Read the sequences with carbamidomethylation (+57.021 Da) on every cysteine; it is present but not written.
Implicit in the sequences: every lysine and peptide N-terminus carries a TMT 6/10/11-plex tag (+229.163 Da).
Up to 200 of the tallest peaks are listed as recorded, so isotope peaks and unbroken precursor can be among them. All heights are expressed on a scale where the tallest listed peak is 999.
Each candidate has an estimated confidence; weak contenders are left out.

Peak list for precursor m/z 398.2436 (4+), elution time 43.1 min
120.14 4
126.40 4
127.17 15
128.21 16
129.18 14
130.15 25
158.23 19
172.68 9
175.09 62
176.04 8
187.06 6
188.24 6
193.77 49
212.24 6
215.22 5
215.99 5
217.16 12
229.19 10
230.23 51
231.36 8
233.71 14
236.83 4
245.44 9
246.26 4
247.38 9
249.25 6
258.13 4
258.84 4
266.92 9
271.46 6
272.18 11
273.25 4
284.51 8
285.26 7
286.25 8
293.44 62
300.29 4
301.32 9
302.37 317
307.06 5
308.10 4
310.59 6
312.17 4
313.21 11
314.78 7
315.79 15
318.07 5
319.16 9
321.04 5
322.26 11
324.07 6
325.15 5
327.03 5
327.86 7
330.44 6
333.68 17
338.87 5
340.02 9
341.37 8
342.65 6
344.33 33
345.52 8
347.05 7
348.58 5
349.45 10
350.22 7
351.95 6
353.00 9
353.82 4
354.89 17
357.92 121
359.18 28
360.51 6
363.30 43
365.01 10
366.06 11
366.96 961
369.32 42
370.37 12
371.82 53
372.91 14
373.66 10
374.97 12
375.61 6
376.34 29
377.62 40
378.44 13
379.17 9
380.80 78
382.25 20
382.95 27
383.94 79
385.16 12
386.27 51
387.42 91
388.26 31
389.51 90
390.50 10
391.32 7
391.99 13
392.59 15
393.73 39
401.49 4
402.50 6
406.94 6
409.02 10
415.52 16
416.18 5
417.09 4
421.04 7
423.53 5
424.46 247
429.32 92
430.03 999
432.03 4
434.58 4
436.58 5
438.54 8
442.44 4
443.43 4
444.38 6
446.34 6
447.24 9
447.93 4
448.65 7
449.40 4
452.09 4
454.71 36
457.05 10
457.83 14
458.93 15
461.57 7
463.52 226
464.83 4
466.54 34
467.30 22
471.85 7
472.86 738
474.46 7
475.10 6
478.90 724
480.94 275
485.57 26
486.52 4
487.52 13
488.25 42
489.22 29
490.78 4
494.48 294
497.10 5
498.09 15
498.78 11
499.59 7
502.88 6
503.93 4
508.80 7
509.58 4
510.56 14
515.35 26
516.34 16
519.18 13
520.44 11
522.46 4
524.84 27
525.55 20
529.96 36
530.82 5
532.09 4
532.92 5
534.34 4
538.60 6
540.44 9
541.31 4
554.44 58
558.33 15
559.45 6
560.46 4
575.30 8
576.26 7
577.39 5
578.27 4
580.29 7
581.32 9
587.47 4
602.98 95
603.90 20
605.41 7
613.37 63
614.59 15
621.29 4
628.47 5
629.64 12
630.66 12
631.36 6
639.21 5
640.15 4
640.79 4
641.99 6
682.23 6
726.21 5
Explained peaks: y1 (175.09); y3 2+ (302.37); y4 2+ (366.96); y5 2+ (424.46); y6 2+ (480.94); y7 2+ (554.44); y8 2+ (602.98); b1 (386.27); b5 2+ (430.03); b6 2+ (494.48); b7 2+ (529.96); b8 3+ (472.86); y2-NH3 (515.35); y4-H2O 2+ (357.92); b3-NH3 (613.37)
Best match: RPFIDEAKR
Est. probability: 0.99
Modifications: only the fixed ones
Error: -0.1 ppm
Matched intensity: 56%
Cleavages seen: 8 of 8
Observed mass: 1588.945 Da
Order not fixed by the main ion series: none

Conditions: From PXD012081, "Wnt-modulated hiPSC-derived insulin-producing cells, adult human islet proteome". Sample organism: Homo sapiens. Recorded for this sample: run type: fraction series; material: hiPSC-derived pancreatic endocrine cells and adult pancreatic islets (mixed in TMT pool); extract: basic pH reversed-phase peptide fraction. Digestion: trypsin. The mass spectrometer used was Orbitrap Fusion, with CID as the fragmentation method. MS2 resolution: low (0.5 m/z tolerance).